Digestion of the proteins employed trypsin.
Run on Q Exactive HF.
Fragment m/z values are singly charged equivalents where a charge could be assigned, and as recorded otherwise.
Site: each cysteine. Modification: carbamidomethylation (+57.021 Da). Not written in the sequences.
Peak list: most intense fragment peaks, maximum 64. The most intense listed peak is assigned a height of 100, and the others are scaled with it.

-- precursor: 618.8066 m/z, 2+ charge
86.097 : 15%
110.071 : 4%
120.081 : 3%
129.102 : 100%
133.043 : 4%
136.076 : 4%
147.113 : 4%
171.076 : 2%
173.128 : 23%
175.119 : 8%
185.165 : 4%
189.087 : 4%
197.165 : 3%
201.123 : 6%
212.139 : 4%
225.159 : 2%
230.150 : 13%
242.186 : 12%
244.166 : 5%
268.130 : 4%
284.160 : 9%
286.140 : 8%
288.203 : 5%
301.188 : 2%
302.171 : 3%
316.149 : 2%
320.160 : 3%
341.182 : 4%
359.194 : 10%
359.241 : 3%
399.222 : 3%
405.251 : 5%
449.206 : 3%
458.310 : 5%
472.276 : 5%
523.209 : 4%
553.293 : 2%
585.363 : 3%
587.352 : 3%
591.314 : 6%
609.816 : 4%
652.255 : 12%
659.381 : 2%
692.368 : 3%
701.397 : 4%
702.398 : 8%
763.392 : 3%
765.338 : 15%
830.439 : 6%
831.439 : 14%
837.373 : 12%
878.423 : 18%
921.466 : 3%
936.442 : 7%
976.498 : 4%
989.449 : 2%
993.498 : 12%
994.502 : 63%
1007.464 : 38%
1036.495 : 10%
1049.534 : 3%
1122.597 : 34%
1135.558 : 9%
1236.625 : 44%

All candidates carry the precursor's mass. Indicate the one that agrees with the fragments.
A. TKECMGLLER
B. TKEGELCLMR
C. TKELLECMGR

Answer: C, TKELLECMGR. b and y ions matched: 7 for A, 7 for B and 11 for C.

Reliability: 0.99
Peak annotations:
86.10 Imm-L/I
133.04 Imm-C(cam)
175.12 y1
212.14 b2-H2O
230.15 b2
341.18 b3-H2O
359.19 b3
472.28 b4
523.21 y4
585.36 b5
652.26 y5
765.34 y6
878.42 y7
989.45 y8-H2O
1007.46 y8
1135.56 y9